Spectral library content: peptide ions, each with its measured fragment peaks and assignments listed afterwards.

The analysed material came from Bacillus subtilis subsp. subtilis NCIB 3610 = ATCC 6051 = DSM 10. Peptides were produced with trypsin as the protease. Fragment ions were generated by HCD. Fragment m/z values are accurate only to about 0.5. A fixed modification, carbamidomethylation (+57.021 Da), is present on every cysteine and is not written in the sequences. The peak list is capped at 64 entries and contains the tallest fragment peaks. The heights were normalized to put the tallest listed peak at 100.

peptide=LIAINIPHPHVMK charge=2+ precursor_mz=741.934
{207.19, 16.23}; {215.26, 10.50}; {216.15, 15.69}; {225.22, 15.62}; {226.16, 22.77}; {227.20, 95.06} (b2); {228.17, 36.13}; {235.13, 49.73};
{242.10, 44.34}; {243.10, 14.42}; {244.09, 42.02}; {260.27, 41.39}; {268.23, 10.73}; {278.11, 16.73} (y2); {298.13, 75.40} (b3); {299.14, 48.50};
{315.22, 39.20}; {334.14, 16.64}; {341.19, 16.89}; {353.23, 10.24}; {354.10, 26.42}; {355.09, 10.11}; {367.97, 10.42}; {377.04, 18.34} (y3);
{383.10, 13.06} (a4); {384.08, 14.65}; {411.11, 15.87} (b4); {412.15, 35.25}; {423.46, 9.98}; {428.12, 12.85}; {441.17, 11.79}; {462.15, 10.20};
{466.07, 11.80}; {469.45, 10.53}; {480.15, 11.35}; {497.34, 11.66} (a5); {508.36, 13.85} (b5-NH3); {514.35, 17.75} (y4); {525.21, 28.17} (b5); {530.16, 15.73};
{568.19, 13.60}; {593.19, 15.47} (y5-H2O or y10++); {611.22, 100.00} (y5); {612.18, 20.21} (y5 iso1); {620.37, 12.94} (b6-H2O); {628.96, 12.16} (y11++); {656.77, 13.15}; {724.22, 16.67};
{725.04, 17.56}; {730.18, 11.20}; {733.52, 19.27}; {748.23, 11.35} (y6); {845.36, 94.36} (y7); {846.51, 19.06} (y7 iso1); {849.43, 10.05}; {958.35, 14.76} (y8);
{1037.57, 13.21}; {1055.41, 17.95}; {1072.58, 43.89} (y9); {1073.50, 19.50} (y9 iso1); {1142.56, 14.90}; {1151.60, 13.00}; {1168.66, 10.72}; {1185.63, 10.22} (y10)
Chance of being right: 0.99